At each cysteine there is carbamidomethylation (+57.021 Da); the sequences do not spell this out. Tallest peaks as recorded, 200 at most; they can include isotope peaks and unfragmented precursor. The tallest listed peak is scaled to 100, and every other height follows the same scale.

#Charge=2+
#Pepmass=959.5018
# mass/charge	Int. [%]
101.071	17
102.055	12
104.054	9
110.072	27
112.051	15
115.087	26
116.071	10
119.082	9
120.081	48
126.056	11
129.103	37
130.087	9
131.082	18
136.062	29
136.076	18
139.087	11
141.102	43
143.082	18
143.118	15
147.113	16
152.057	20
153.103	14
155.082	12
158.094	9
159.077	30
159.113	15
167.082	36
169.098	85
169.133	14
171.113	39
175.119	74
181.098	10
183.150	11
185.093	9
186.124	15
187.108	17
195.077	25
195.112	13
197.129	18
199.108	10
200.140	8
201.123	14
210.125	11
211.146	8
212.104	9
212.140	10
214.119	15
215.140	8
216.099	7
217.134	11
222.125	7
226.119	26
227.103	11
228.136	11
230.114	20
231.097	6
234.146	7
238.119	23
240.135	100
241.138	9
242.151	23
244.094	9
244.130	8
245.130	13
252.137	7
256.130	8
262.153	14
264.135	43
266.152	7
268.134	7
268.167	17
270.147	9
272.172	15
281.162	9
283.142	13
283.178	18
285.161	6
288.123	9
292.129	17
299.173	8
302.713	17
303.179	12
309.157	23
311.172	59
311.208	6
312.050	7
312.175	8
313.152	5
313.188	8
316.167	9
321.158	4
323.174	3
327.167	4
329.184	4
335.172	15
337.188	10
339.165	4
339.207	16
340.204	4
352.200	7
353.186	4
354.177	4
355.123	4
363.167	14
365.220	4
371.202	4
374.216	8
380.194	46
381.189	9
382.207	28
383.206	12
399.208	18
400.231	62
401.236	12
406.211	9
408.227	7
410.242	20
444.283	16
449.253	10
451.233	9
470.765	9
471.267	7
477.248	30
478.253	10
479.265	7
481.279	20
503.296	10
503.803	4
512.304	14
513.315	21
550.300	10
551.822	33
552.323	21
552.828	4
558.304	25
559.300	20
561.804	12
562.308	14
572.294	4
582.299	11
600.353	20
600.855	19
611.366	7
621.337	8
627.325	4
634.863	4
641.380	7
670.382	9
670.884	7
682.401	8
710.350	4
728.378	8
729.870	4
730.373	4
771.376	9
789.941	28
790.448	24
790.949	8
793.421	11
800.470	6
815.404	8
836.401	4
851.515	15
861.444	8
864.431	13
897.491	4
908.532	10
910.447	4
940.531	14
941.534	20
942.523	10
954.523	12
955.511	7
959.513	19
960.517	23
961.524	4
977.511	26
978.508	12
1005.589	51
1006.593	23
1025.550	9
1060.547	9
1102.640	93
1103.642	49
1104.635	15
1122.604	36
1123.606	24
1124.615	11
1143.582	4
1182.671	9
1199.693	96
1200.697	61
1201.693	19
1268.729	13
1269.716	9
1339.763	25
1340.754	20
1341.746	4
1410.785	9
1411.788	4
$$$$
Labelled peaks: 101.071 -> Q immonium; 143.118 -> a2; 153.103 -> b2-H2O; 158.094 -> y1-NH3; 171.113 -> b2; 175.119 -> y1; 214.119 -> internal AAA; 240.135 -> internal AAP; 241.138 -> internal AAP isotope; 242.151 -> b3; 252.137 -> internal PPG; 268.167 -> internal GPL; 303.179 -> y2; 311.172 -> internal AAPA; 311.208 -> a4; 312.175 -> internal AAPA isotope; 339.207 -> b4; 365.220 -> internal PGPL; 400.231 -> y3; 401.236 -> y3 isotope; 410.242 -> b5; 481.279 -> b6; 503.296 -> y9^2+; 513.315 -> y4; 551.822 -> y10^2+; 552.323 -> y10^2+ isotope; 552.828 -> y10^2+ 2nd isotope; 600.353 -> y11^2+; 600.855 -> y11^2+ isotope; 621.337 -> b8-H3PO4; 634.863 -> y12-H3PO4^2+; 641.380 -> y5; 670.382 -> y13-H3PO4^2+; 670.884 -> y13-H3PO4^2+ isotope; 789.941 -> y16-H3PO4^2+; 790.448 -> y16-H3PO4^2+ isotope; 790.949 -> y16-H3PO4^2+ 2nd isotope; 851.515 -> y7; 908.532 -> y8; 1005.589 -> y9; 1006.593 -> y9 isotope; 1102.640 -> y10; 1103.642 -> y10 isotope; 1182.671 -> y11-NH3; 1199.693 -> y11; 1200.697 -> y11 isotope; 1201.693 -> y11 2nd isotope; 1268.729 -> y12-H3PO4; 1339.763 -> y13-H3PO4; 1410.785 -> y14-H3PO4; 1411.788 -> y14-H3PO4 isotope
Candidate: VAAPAAAS(+79.97)PPPGPLQLPQR 99%
Molecular formula: C83H137N24O26P
Mass error: +0.9 ppm
Explained intensity: 38%
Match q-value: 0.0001
Protein: DUF3835 domain-containing protein (NCU02589, Q7SG31)
Residues: 513-531
Residues the ladder does not order: V1-A2, A7-S8, P13-L14

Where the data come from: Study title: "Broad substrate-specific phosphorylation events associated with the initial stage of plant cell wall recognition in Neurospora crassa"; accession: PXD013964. Sample origin: Neurospora crassa. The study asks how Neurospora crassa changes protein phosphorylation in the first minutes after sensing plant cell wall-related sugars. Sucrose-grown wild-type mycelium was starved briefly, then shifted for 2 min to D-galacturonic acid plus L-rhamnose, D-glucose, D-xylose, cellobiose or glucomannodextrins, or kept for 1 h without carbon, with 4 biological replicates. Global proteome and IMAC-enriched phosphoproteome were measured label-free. Sample conditions: strain: FGSC 2489; genotype: wild type; medium: Vogel's salts, pre-grown on 2% sucrose; treatment: D-xylose; dose: 2 mM; time: 2 minute; extract: IMAC phosphopeptide enrichment. The protease here was trypsin. Recorded on Q Exactive.